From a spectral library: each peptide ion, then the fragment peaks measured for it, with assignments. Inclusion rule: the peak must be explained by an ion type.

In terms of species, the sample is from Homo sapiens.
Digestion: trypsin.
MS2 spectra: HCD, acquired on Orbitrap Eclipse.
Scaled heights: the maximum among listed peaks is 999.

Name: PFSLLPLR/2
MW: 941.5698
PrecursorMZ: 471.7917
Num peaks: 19
86.096 999 immonium L/I
112.086 56 immonium R-NH3
120.080 455 immonium F
157.107 47 y1-H2O
158.092 67 y1-NH3
175.118 244 y1
217.133 390 a2
245.128 206 b2
271.175 34 y2-NH3
288.203 48 y2
332.159 74 b3
368.228 168 y3-NH3
385.256 167 y3
462.786 103 p-H2O++
498.338 91 y4
558.329 38 b5
611.423 95 y5
698.455 521 y6
845.521 245 y7
Reliability: confident

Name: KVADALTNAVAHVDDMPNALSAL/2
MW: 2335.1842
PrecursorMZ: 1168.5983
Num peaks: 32
110.071 765 immonium H
185.128 193 y2-H2O
258.107 217 internal ADA
283.141 999 internal PNA
287.135 234 internal TNA
299.209 168 b3
308.171 270 internal VAH
343.197 226 internal ALSA
352.165 211 internal HVD
396.226 345 b4-H2O
414.182 158 internal MPNA
414.238 293 b4
423.200 179 internal AHVD
467.188 316 internal HVDD
485.272 198 b5
554.299 241 internal PNALSA
598.362 220 b6
685.387 416 y7
760.894 445 b15++
884.475 281 b9
967.489 493 b19++
983.551 280 b10
1024.022 646 b20++
1067.533 293 b21++
1094.055 224 b22-H2O++
1103.059 314 b22++
1160.082 369 p-NH3++
1191.657 354 b12
1290.740 219 b13
1405.744 266 b14
1634.773 168 b16-NH3
1651.817 520 b16
Reliability: confident